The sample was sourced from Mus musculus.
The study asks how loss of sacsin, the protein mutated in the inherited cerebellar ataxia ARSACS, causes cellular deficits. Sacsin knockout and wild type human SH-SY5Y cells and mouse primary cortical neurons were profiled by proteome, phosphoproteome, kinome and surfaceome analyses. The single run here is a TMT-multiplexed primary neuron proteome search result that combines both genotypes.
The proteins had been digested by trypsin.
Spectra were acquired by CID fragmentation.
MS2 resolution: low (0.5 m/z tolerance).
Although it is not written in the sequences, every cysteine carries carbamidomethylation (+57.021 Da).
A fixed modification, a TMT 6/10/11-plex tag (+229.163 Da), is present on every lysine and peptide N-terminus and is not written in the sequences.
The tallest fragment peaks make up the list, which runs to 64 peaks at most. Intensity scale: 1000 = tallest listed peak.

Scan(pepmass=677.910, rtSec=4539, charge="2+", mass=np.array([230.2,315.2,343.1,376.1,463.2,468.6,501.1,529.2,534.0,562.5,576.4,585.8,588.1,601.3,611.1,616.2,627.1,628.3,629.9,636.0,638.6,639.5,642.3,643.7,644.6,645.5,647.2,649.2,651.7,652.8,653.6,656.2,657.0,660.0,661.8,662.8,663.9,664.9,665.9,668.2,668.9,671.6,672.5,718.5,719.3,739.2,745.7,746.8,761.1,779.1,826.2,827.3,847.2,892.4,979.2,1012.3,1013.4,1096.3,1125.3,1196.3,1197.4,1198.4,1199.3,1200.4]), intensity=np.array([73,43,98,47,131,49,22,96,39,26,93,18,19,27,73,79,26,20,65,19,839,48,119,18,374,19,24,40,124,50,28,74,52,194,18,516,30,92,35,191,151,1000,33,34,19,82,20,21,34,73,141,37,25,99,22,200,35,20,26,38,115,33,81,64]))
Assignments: y1 +K at 376.1, y2 +S at 463.2, y3 +I at 576.4, y4 +Y at 739.2, y5 +S at 826.2, y6 +W at 1012.3, b1 +L at 343.1, b2 +W at 529.2, b3 +S at 616.2, b4 +Y at 779.1, b5 +I at 892.4, b6 +S at 979.2, a1 at 315.2, precursor-H2O 2+ at 668.9, y5 isotope at 827.3, y6 isotope at 1013.4
Sequence: LWSYISK
Reliability: firm, 98%
Other candidates: -
Modified residues: only the fixed ones | Elemental formula: C60[13C]8H105N11[15N]2O15 | Monoisotopic mass: 1353.8062 Da | Bond coverage: 6 of 6 | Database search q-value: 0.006 | From protein: Ribosomal protein S6 kinase delta-1 (Rps6kc1, Q8BLK9) | Protein positions: 411-417 | Species: Mus musculus | Observed mass: 1353.805 Da